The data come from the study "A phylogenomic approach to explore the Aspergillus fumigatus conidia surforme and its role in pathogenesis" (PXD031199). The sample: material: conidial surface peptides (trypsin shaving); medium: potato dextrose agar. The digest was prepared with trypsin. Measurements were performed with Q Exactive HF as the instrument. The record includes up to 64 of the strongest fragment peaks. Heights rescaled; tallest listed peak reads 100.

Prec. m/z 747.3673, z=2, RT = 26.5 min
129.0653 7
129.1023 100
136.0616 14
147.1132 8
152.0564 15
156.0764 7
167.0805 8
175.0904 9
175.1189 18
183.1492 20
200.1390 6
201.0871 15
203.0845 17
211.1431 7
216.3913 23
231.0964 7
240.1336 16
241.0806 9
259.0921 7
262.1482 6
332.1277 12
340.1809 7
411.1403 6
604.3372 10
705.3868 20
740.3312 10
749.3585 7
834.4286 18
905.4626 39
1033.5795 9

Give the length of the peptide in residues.
Its length is 14 residues.

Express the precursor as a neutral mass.
Multiplying (m/z − 1.00728) by 2 gives a neutral mass of 1492.720 Da.

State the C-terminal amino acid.
R = arginine.

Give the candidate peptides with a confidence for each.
{"MAEEKAETGVSVSR": "very high"}

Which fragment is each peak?
a(2) 175.0904
y(1) 175.1189
b(2) 203.0845
y(2) 262.1482
b(3) 332.1277
y(6) 604.3372
y(7) 705.3868
y(8) 834.4286
y(9) 905.4626
y(10) 1033.5795

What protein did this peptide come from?
RanBD1 domain-containing protein (IFM60648_08328, A0ABQ1AUH4, Aspergillus lentulus), residues 716 to 729; it is shared, with other genes numbering 2.

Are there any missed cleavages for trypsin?
The number of missed sites is 1: after K5.

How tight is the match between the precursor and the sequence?
Calculation gives m/z 747.3669, hence an error of +0.6 ppm.